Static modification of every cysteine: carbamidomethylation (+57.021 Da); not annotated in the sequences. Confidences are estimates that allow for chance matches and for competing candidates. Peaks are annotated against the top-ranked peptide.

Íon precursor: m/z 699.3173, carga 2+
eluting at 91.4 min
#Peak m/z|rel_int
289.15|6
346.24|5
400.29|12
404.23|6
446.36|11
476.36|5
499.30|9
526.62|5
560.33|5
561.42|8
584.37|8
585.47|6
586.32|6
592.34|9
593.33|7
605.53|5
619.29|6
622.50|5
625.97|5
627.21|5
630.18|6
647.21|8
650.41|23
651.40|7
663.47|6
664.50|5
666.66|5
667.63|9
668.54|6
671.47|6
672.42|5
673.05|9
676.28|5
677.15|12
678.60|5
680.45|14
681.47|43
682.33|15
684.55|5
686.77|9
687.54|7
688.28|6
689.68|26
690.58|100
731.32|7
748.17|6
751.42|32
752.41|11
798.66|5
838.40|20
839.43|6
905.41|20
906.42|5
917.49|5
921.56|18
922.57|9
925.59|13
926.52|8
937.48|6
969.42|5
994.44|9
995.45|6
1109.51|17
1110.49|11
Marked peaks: b2 (289.15); b3 (404.23); y4 (446.36); y5 (593.33); b5-NH3 (630.18); b5 (647.21); y6 (650.41); y6 iso1 (651.40); prec-H2O^2 (690.58); b6-NH3 (731.32); b6 (748.17); y7 (751.42); y7 iso1 (752.41); y8 (937.48); y9 (994.44); y9 iso1 (995.45); y10 (1109.51); b10 (1110.49)
Peptide candidates:
1. CQDGWTGFGTIR (confident, 99%)
Molecular formula: C60H88N18O19S
Share of listed intensity explained: 40%
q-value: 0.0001
Measured neutral mass: 1396.620 Da

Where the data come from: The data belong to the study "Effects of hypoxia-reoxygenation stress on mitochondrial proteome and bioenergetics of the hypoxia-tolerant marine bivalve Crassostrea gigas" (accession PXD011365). The sample comes from Magallana gigas. Sample details: material: gill mitochondria; extract: phosphoprotein-enriched mitochondrial proteins. enzyme=trypsin. Fragmentation: CID. Fragments were measured at unit resolution, so match them within 0.5 m/z.